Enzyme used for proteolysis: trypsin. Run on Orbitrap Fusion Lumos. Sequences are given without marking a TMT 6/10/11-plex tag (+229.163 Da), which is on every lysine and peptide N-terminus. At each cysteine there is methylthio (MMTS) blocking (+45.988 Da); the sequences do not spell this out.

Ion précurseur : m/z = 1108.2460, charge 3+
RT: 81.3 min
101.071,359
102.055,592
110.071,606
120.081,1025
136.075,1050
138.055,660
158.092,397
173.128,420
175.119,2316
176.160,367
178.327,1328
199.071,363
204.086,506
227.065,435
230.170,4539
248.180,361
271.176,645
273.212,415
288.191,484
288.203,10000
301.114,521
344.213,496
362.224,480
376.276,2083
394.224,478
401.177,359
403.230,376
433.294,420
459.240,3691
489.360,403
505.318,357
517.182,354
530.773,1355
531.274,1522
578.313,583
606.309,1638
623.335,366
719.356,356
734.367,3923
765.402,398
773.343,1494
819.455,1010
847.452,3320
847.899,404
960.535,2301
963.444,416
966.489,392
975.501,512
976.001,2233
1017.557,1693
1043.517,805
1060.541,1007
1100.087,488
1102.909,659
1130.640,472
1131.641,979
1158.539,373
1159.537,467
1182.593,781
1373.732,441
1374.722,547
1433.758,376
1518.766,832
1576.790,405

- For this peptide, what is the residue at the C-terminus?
  Arginine, i.e. R.

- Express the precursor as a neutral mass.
  Taking the proton mass 1.00728 off the m/z and then multiplying by 3 gives 3321.716 Da.

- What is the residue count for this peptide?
  27 residues.

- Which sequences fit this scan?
  NDFQLIGIQDGYLSLLQDSGEVREDLR [0.99]

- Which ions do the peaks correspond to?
  175.119 y1; 288.203 y2; 403.230 y3; 394.224 y6++; 1060.541 y9; 530.773 y9++; 765.402 y13++; 975.501 y17++; 344.213 b1; 459.240 b2; 606.309 b3; 734.367 b4; 847.452 b5; 960.535 b6; 1017.557 b7; 1130.640 b8; 1373.732 b10; 158.092 y1-NH3; 271.176 y2-NH3; 1043.517 y9-NH3; 1158.539 y10-NH3; 966.489 y17-H2O++; 1576.790 b12-NH3; 578.313 a3; 819.455 a5; 301.114 int(QDG); 401.177 int(RED); 101.071 immonium Q; 102.055 immonium E; 120.081 immonium F; 136.075 immonium Y; 230.170 intact tag; 531.274 y9++ 13C; 1159.537 y10-NH3 13C

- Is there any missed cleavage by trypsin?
  Yes: after R23 (1 in all).

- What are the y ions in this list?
  y1, y2, y3, y6, y9, y13 and y17.

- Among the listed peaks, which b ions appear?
  b1, b2, b3, b4, b5, b6, b7, b8 and b10.